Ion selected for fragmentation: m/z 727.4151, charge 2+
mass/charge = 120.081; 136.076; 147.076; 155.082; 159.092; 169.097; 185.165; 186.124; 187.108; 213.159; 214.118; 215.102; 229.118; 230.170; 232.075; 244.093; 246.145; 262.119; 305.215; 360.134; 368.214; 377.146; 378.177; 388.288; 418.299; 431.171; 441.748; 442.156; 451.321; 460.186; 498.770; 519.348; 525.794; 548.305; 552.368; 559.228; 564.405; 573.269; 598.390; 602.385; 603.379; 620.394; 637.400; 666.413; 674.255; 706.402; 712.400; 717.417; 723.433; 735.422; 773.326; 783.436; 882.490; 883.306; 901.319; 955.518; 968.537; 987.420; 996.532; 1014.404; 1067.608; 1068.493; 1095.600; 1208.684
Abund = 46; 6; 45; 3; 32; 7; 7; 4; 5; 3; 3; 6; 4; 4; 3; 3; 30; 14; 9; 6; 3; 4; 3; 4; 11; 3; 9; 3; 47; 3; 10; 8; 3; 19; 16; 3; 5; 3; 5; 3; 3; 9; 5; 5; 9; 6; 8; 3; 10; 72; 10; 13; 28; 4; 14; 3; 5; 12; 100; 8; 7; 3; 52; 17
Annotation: 147.076: y1 | 246.145: y2 | 418.299: b1 | 519.348: b2 | 620.394: b3 | 735.422: b4 | 882.490: b5 | 996.532: b6 | 1095.600: b7 | 1208.684: b8 | 229.118: y2-NH3 | 602.385: b3-H2O | 717.417: b4-H2O | 968.537: a6 | 1067.608: a7 | 185.165: int VI-CO | 186.124: int NV-CO | 213.159: int VI | 214.118: int NV | 262.119: int FN | 377.146: int DFN | 120.081: immonium F | 305.215: intact tag
Peptide candidates:
1. (tmtpro)-LTTDFNVIVQ (0.99)
Modifications: a TMTpro tag on the N-terminus; Calculated mass: 1452.8149 Da; Mass error: +0.5 ppm; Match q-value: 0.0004; From protein: Lupus La protein homolog (Ssb, P32067); Location: 61-70; Species: Mus musculus; Precursor neutral mass: 1452.816 Da; Peptide ends: one end was not made by the enzyme

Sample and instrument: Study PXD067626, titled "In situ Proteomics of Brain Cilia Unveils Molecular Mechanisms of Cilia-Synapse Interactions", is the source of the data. Species: Mus musculus. Conditions of this sample: extract: streptavidin-enriched biotinylated proteins; fraction: fraction 6. Protease used: trypsin. Peptides were fragmented with HCD.